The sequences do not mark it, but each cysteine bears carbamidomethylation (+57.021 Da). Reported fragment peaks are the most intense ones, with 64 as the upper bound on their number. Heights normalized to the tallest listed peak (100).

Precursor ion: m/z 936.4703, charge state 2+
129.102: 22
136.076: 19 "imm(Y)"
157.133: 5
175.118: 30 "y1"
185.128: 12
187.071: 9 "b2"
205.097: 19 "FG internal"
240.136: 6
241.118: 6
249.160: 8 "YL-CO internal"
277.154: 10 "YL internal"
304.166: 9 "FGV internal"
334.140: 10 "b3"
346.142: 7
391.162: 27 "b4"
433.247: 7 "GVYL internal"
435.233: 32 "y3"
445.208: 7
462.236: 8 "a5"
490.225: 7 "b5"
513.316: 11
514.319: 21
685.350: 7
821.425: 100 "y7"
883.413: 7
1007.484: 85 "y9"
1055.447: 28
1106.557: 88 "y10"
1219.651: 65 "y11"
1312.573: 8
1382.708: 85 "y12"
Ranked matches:
- GEFGVYLVADGSNKPYR (prob. 0.99)
Modified residues: none | Calculated mass: 1870.9214 Da | Bonds covered: 10 of 16 | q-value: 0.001 | Neutral mass: 1870.926 Da

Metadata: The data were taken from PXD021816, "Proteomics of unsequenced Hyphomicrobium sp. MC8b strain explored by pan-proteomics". The biological source of the sample is Hyphomicrobium sp. MC8b. Experimental condition: strain: MC8b; material: cells; medium: mineral minimal medium; time: exponential phase; genome: PRJEB40967. Protease for the digest: trypsin. Acquisition was done on Q Exactive HF.